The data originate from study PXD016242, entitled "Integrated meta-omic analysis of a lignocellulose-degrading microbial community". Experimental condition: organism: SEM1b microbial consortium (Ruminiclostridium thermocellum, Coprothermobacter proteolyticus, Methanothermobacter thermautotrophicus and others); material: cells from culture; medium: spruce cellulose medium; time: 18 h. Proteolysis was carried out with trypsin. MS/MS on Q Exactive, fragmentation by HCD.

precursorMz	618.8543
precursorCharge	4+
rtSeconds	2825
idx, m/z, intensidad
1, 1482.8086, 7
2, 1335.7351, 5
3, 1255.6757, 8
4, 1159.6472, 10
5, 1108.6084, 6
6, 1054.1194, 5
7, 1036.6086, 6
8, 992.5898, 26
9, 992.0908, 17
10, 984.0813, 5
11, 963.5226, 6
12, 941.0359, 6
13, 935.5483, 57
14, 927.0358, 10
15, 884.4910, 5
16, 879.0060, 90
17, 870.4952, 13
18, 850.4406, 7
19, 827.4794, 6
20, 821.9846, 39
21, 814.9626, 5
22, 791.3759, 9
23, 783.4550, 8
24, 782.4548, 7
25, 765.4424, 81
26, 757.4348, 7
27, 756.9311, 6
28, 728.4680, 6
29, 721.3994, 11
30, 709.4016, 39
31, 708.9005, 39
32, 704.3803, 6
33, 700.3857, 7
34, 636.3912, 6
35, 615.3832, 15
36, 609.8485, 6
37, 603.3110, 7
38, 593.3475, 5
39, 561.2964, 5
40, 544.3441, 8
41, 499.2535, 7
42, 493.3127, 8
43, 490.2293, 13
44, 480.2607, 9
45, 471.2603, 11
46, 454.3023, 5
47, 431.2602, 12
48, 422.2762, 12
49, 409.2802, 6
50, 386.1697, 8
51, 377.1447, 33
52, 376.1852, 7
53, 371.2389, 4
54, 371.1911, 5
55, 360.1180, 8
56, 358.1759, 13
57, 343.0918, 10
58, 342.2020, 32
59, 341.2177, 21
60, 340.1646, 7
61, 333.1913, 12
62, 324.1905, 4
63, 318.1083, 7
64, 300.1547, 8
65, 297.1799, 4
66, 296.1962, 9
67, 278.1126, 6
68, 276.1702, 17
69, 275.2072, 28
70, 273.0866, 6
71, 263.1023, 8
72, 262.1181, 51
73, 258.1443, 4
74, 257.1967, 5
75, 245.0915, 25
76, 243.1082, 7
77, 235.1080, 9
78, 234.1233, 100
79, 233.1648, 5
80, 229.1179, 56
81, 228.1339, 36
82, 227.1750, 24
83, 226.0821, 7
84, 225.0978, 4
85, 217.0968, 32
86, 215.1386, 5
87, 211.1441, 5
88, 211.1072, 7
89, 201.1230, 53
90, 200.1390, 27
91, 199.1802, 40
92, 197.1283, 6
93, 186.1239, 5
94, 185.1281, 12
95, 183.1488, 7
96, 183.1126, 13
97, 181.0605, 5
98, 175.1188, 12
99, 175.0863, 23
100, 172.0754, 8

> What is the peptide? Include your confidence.
NFDLLLNIITRPVLENNAFKK (0.99)

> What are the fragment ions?
internal-PV 197.1283
internal-LL-CO 199.1802
internal-LN-CO 200.1390
internal-DL-CO 201.1230
internal-IT 215.1386
internal-LL 227.1750
internal-LN 228.1339
internal-DL 229.1179
a2 234.1233
internal-FD-CO 235.1080
b2-NH3 245.0915
y2-H2O 257.1967
b2 262.1181
internal-FD 263.1023
y2 275.2072
internal-FK 276.1702
internal-LLN 341.2177
internal-DLL 342.2020
b3-NH3 360.1180
internal-ITR 371.2389
internal-FDL 376.1852
b3 377.1447
y3 422.2762
internal-LLLN 454.3023
b4 490.2293
y4 493.3127
b5 603.3110
y12-NH3²⁺ 700.3857
y12²⁺ 708.9005
y12²⁺ isotope 709.4016
y6 721.3994
y13-NH3²⁺ 756.9311
y13-NH3²⁺ isotope 757.4348
y13²⁺ 765.4424
y14²⁺ 821.9846
y7 850.4406
y15-NH3²⁺ 870.4952
y15²⁺ 879.0060
y16-NH3²⁺ 927.0358
y16²⁺ 935.5483
y8 963.5226
y17²⁺ 992.0908
y17²⁺ isotope 992.5898
y10 1159.6472

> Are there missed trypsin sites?
1, located after K20.

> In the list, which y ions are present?
y2, y3, y4, y6, y7, y8, y10, y12, y13, y14, y15, y16 and y17.

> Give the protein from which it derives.
Peptidase M16 domain protein (Cthe_0986, A3DE39, Acetivibrio thermocellus), residues 117 to 137.

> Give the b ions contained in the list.
b2, b3, b4 and b5.